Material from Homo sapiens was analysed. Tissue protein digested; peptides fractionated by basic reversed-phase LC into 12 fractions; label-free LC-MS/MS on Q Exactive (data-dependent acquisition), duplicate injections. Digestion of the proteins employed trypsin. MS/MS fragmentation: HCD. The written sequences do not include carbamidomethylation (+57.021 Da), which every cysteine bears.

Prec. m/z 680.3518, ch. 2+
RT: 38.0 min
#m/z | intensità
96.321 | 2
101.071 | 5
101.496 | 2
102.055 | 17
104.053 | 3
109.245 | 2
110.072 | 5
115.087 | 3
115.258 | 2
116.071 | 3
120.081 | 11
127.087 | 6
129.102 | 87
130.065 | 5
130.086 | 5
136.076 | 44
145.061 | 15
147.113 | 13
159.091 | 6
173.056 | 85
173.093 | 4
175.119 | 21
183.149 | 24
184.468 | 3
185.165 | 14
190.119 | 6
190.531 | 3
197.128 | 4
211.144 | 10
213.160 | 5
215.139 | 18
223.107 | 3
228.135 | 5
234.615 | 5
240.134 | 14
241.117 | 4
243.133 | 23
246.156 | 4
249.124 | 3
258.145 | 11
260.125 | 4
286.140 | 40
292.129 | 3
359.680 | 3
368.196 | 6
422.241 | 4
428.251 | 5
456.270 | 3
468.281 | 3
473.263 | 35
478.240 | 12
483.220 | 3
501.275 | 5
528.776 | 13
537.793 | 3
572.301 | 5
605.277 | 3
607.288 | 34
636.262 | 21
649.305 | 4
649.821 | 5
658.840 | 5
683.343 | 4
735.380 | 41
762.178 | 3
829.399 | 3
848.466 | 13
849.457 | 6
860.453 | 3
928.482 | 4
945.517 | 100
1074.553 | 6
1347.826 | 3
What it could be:
1. (+43.01)-ELEPLKEMTAR (confidence 99%)
Modifications: carbamylation on the N-terminus
Theoretical neutral mass: 1358.6864 Da
Cleavages seen: 9 of 10
Source protein: MOB kinase activator 3A (MOB3A, Q96BX8)
Position in protein: 204-214
Organism: Homo sapiens
Peak labels: {"y8+": 945.52, "b1+": 173.06, "y6+": 735.38, "b2+": 286.14, "y8++": 473.26, "y5+": 607.29, "PL-CO internal": 183.15, "LE internal": 243.13, "y1+": 175.12, "LE-CO internal": 215.14, "Imm-E": 102.06, "a1+": 145.06, "y7+": 848.47, "y9-H2O++": 528.78, "y4+": 478.24, "a2+": 258.15, "PL internal": 211.14, "y9+": 1074.55, "y6++": 368.20, "y2+": 246.16, "y8-NH3+": 928.48, "TA internal": 173.09, "Imm-M": 104.05, "y6-NH3++": 359.68, "EPLK internal": 468.28}